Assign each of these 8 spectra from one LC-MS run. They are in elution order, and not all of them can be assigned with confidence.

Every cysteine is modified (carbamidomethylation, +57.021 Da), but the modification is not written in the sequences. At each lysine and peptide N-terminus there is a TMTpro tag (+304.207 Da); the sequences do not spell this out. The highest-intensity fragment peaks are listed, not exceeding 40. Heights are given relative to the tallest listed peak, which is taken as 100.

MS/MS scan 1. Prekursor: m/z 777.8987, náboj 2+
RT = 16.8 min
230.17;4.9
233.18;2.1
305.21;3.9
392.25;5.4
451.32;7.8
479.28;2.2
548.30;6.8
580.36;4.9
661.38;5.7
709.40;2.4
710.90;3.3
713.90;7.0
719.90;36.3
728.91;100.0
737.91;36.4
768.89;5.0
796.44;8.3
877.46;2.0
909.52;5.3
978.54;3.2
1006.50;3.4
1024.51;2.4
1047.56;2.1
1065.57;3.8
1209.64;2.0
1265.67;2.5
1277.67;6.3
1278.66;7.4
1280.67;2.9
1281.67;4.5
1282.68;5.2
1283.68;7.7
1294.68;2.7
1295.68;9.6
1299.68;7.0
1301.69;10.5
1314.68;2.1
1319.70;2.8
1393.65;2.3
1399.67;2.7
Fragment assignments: 451.32 -> y1 | 580.36 -> y2 | 709.40 -> y3 | 796.44 -> y4 | 909.52 -> y5 | 392.25 -> b1 | 479.28 -> b2 | 978.54 -> y6-H3PO4 | 1065.57 -> y7-H3PO4 | 548.30 -> b3-H3PO4 | 661.38 -> b4-H3PO4 | 877.46 -> b6-H3PO4 | 1006.50 -> b7-H3PO4 | 728.91 -> p-H3PO4++ | 768.89 -> p-H2O++ | 305.21 -> intact tag
Best match: SSS(ph)ISEEK
Match probability: 98%

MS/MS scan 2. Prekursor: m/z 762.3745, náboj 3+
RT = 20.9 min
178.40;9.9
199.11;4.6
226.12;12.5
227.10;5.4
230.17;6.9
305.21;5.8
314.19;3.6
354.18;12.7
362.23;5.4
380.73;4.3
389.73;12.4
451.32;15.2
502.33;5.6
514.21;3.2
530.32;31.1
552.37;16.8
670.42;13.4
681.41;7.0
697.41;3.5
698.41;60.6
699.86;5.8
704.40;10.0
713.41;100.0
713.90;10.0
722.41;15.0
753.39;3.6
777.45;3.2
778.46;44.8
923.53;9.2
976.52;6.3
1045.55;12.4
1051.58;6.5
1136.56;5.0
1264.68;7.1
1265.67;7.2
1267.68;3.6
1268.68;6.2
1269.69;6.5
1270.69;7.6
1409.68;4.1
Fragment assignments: 451.32 -> y1 | 552.37 -> y2 | 681.41 -> y3 | 778.46 -> y4 | 389.73 -> y4++ | 362.23 -> b1 | 530.32 -> b3 | 698.41 -> b5 | 923.53 -> b7 | 1051.58 -> b8 | 380.73 -> y4-H2O++ | 976.52 -> y6-H3PO4 | 1136.56 -> y7-H3PO4 | 777.45 -> b6-H2O | 1409.68 -> b11-H3PO4 | 502.33 -> a3 | 670.42 -> a5 | 199.11 -> internal EP-CO | 226.12 -> internal PQ | 227.10 -> internal EP | 354.18 -> internal PQQ | 514.21 -> internal PQQC | 305.21 -> intact tag
Best match: GPAPAPQQCS(ph)EPETK
Match probability: 99%

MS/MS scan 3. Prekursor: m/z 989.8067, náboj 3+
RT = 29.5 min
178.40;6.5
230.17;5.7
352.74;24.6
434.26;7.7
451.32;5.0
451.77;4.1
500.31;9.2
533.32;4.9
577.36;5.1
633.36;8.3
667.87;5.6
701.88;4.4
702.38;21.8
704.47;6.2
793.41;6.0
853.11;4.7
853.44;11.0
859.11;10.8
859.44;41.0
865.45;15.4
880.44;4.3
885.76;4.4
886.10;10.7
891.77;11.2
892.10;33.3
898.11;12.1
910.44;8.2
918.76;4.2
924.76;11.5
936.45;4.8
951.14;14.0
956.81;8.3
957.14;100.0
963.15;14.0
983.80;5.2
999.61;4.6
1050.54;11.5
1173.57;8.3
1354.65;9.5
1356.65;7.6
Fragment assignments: 451.32 -> y1 | 704.47 -> y3 | 352.74 -> y3++ | 434.26 -> b1 | 533.32 -> b2 | 793.41 -> b4 | 880.44 -> b5 | 1050.54 -> b7 | 451.77 -> y5-H3PO4++ | 910.44 -> y15-H3PO4++ | 957.14 -> p-H3PO4+++ | 983.80 -> p-H2O+++
Best match: EVMESAVGNSSGSGQNEES(ph)PRK
Match probability: 85%

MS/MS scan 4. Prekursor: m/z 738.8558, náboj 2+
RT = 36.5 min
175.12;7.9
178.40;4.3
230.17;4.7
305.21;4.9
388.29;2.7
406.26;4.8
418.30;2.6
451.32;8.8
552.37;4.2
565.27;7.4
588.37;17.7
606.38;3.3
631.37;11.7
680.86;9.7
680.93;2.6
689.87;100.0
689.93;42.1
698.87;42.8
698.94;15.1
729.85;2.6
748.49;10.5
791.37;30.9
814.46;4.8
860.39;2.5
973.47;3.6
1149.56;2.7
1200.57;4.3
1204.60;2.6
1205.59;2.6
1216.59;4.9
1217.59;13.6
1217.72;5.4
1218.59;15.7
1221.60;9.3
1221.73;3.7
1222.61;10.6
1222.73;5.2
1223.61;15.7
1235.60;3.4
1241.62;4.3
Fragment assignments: 175.12 -> y1 | 565.27 -> y4 | 791.37 -> y6 | 406.26 -> b1 | 860.39 -> y7-H3PO4 | 973.47 -> y8-H3PO4 | 588.37 -> b3-H3PO4 | 814.46 -> b5-H3PO4 | 1204.60 -> b8-H3PO4 | 689.87 -> p-H3PO4++ | 729.85 -> p-H2O++ | 305.21 -> intact tag
Best match: TLS(ph)PEFNER
Match probability: 99%

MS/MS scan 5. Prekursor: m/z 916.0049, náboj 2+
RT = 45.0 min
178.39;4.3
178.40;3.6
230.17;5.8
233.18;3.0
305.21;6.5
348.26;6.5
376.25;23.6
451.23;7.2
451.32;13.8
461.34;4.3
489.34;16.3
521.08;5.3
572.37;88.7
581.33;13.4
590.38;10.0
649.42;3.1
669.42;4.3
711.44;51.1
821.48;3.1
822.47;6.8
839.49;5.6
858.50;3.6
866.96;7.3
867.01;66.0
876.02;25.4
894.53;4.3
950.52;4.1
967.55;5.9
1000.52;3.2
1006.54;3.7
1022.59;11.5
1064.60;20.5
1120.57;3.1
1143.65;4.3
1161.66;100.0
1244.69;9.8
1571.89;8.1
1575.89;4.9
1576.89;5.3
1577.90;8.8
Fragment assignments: 451.32 -> y1 | 711.44 -> y3 | 839.49 -> y4 | 967.55 -> y5 | 1064.60 -> y6 | 1161.66 -> y7 | 581.33 -> y7++ | 376.25 -> b1 | 489.34 -> b2 | 1120.57 -> b7 | 821.48 -> y4-H2O | 822.47 -> y4-NH3 | 950.52 -> y5-NH3 | 1244.69 -> y8-H3PO4 | 572.37 -> b3-H3PO4 | 669.42 -> b4-H3PO4 | 894.53 -> b6-H3PO4 | 1022.59 -> b7-H3PO4 | 348.26 -> a1 | 461.34 -> a2 | 867.01 -> p-H3PO4++ | 451.23 -> internal PPQQ | 305.21 -> intact tag
Best match: AIT(ph)PPQQPYK
Match probability: 99%

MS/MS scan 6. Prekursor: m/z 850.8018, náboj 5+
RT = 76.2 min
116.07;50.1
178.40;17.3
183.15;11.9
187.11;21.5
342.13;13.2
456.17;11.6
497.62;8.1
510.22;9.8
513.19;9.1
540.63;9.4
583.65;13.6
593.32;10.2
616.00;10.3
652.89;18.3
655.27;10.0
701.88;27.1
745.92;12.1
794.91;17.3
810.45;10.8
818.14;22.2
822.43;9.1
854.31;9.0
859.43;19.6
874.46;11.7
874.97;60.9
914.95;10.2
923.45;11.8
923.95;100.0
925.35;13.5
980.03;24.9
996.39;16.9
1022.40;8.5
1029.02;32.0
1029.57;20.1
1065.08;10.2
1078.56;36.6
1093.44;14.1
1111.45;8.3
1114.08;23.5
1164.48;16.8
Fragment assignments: 116.07 -> y1 | 187.11 -> y2 | 1111.45 -> y12 | 593.32 -> b4 | 701.88 -> b8++ | 794.91 -> b10++ | 859.43 -> b11++ | 923.95 -> b12++ | 1029.02 -> b14++ | 1078.56 -> b15++ | 1114.08 -> b16++ | 655.27 -> y8-H2O | 996.39 -> y11-H2O | 1093.44 -> y12-H2O | 1164.48 -> y13-H2O | 652.89 -> b8-H3PO4++ | 745.92 -> b10-H3PO4++ | 810.45 -> b11-H3PO4++ | 874.97 -> b12-H3PO4++ | 914.95 -> b12-H2O++ | 980.03 -> b14-H3PO4++ | 1029.57 -> b15-H3PO4++ | 1065.08 -> b16-H3PO4++ | 342.13 -> internal PDE | 456.17 -> internal PEGGD | 510.22 -> internal PAPDE | 513.19 -> internal PEGGDG
Best match: SGSGPS(ph)LKGEEEPLVASEDGAVDAPAPDEPEGGDGAAP
Match probability: 85%

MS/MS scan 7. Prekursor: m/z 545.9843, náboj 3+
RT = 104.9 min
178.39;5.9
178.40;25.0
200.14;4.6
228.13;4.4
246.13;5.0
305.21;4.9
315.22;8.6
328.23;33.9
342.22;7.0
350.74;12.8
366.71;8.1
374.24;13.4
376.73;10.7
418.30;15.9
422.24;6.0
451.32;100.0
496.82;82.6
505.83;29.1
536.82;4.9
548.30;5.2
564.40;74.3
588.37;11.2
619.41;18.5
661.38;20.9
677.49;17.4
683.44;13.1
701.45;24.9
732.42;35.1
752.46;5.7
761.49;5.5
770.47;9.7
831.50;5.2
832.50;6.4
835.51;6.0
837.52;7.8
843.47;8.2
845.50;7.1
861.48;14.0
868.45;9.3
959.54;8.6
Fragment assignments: 451.32 -> y1 | 564.40 -> y2 | 677.49 -> y3 | 837.52 -> y4 | 418.30 -> b1 | 588.37 -> b3-H3PO4 | 701.45 -> b4-H3PO4 | 861.48 -> b5-H3PO4 | 305.21 -> intact tag
Best match: ITS(ph)LCLLK
Match probability: 70%
Alternatives: IT(ph)SLCLLK (30%)

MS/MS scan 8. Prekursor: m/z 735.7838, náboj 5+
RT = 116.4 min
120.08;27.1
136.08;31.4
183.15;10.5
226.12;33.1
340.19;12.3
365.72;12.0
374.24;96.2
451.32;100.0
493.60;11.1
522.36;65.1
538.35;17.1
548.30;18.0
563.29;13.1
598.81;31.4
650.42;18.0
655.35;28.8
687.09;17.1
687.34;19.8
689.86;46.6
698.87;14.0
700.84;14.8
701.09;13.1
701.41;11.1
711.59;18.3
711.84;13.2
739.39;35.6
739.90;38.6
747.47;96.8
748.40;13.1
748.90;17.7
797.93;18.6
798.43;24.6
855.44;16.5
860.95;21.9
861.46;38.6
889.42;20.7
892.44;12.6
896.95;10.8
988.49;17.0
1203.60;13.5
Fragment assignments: 451.32 -> y1 | 522.36 -> y2 | 650.42 -> y3 | 747.47 -> y4 | 374.24 -> y4++ | 563.29 -> b7++ | 598.81 -> b8++ | 655.35 -> b9++ | 698.87 -> b10++ | 748.40 -> b11++ | 797.93 -> b12++ | 365.72 -> y4-NH3++ | 689.86 -> b10-H2O++ | 739.39 -> b11-H2O++ | 860.95 -> b14-H2O++ | 226.12 -> internal PQ | 340.19 -> internal PLE | 739.90 -> b11-H2O++ 13C | 748.90 -> b11++ 13C | 798.43 -> b12++ 13C | 861.46 -> b14-H2O++ 13C
Best match: RLS(ph)AQGQAISVVGSLSSM(ox)SPLEEEAPQAK
Match probability: 90%

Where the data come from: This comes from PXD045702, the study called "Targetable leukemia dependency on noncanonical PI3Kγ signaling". Sample source (organism): Homo sapiens. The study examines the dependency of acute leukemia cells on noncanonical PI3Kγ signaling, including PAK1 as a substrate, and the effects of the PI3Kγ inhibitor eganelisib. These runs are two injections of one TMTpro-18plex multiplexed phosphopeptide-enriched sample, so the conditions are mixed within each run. The peptides come from proteins digested with trypsin. Acquisition: HCD on Orbitrap Fusion Lumos.